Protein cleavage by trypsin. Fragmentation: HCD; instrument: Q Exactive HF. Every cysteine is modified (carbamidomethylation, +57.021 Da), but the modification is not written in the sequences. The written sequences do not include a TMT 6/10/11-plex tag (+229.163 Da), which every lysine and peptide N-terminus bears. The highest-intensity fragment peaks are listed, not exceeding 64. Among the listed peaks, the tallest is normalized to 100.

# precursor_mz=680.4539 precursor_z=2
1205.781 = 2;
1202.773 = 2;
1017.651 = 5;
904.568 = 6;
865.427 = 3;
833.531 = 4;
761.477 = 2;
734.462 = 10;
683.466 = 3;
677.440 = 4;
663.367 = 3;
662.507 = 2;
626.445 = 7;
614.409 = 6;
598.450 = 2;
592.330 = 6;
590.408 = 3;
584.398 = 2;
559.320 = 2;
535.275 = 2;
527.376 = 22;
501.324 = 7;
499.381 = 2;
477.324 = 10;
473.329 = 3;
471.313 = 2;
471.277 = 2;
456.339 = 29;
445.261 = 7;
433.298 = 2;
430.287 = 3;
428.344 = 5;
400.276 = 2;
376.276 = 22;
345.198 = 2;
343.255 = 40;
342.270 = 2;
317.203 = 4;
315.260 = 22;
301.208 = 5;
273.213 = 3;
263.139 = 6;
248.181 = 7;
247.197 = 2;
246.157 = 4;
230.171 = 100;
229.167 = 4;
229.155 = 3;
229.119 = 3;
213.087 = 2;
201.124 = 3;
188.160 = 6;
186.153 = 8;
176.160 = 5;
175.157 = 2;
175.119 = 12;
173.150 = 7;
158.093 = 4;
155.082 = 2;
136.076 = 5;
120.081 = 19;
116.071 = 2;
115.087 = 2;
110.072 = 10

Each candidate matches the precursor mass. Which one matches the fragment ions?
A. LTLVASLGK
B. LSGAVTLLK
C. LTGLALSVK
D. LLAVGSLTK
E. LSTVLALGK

D: LLAVGSLTK.

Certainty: confident
Ion assignments: {"y1": 376.276, "y2": 477.324, "y3": 590.408, "y4": 677.440, "y5": 734.462, "y6": 833.531, "y7": 904.568, "y8": 1017.651, "b1": 343.255, "b2": 456.339, "b3": 527.376, "b4": 626.445, "b5": 683.466, "a1": 315.260, "a2": 428.344, "a3": 499.381, "a4": 598.450, "whole tag": 230.171}